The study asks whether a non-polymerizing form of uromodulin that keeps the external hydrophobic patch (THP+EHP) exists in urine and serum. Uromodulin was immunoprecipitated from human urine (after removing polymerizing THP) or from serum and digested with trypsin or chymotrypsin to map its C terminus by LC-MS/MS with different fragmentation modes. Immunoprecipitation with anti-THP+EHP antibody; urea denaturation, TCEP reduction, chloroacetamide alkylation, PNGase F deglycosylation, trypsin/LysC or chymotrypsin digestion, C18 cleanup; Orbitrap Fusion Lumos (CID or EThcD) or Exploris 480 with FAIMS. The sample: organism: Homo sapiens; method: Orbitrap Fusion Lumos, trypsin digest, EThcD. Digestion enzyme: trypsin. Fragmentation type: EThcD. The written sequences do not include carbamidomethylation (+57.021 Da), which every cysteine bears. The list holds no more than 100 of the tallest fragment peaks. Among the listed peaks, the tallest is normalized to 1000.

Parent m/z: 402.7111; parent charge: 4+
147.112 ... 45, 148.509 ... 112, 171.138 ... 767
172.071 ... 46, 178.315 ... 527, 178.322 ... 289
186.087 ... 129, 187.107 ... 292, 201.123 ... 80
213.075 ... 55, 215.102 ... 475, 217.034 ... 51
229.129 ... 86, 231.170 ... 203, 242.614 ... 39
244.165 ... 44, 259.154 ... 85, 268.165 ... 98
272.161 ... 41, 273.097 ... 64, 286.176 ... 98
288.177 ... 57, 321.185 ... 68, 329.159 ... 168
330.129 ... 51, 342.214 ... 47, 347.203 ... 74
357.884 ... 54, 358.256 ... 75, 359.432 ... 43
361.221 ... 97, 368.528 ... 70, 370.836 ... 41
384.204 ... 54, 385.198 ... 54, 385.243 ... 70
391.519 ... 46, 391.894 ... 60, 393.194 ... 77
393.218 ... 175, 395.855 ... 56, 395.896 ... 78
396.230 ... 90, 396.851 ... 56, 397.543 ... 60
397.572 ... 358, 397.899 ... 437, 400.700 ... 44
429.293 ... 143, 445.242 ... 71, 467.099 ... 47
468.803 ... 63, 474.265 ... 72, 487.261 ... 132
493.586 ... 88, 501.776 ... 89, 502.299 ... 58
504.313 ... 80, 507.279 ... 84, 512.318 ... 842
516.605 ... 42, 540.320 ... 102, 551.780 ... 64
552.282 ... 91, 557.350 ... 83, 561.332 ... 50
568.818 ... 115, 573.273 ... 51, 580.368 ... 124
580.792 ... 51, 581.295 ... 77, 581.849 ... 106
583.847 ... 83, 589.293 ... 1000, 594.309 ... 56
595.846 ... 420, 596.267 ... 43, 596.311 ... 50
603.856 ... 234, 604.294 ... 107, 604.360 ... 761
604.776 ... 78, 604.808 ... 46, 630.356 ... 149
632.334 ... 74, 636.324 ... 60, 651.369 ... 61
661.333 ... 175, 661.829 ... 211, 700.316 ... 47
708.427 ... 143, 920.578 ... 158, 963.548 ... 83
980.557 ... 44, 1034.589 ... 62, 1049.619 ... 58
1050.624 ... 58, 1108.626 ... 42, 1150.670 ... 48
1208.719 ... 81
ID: RNFGMPRPEGYRK (confidence 90%)
Theoretical neutral mass: 1606.8151 Da | Explained intensity: 9% | Bonds covered: 8 of 12 | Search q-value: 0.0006 | Measured neutral mass: 1606.815 Da | Residues the ladder does not order: R1-N2, G4-M5, R7-P8, G10-Y11
Marked peaks:
147.11: y1
501.78: y8 2+
397.54: y10 3+
507.28: z4
636.32: z5
445.24: z7 2+
661.33: z11 2+
288.18: c2
487.26: c8 2+
551.78: c9 2+
661.83: c11 2+
493.59: c12 3+